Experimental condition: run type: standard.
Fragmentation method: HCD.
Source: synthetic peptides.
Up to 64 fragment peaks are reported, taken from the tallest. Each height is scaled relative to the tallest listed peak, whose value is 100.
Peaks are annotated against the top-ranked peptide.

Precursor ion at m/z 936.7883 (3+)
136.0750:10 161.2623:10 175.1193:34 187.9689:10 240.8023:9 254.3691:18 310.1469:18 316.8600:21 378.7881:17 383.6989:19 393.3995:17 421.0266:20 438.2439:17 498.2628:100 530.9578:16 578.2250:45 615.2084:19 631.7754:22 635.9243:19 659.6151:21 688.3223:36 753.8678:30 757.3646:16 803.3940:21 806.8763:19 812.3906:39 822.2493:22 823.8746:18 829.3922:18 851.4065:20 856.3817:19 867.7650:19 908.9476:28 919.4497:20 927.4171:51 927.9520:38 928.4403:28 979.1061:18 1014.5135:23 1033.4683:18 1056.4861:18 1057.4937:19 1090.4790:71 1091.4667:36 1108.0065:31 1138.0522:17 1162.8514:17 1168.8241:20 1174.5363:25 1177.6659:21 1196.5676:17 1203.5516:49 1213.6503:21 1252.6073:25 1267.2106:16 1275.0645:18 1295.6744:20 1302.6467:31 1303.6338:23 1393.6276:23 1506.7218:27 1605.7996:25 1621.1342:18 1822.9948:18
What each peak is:
175.1193: y1 +R
498.2628: y4 +PPE
812.3906: y7 +GQE
927.4171: y8 +D
1090.4790: y9 +Y
1203.5516: y10 +I
1302.6467: y11 +V
856.3817: b7
1393.6276: b12
1506.7218: b13 +L
753.8678: b13++
1605.7996: b14 +V
803.3940: b14++
631.7754: b11-H2O++
688.3223: b12-H2O++
136.0750: imm Y
Peptide: SQSSYRFYSSSLLVIYDGQEPPER
ID confidence: strong, 90%
Not ruled out: none in contention
Elemental formula: C125H186N32O42
Calculated monoisotopic mass: 2807.3402 Da
Precursor mass error: +1.0 ppm
Share of listed intensity explained: 38%
Bond coverage: 9 of 23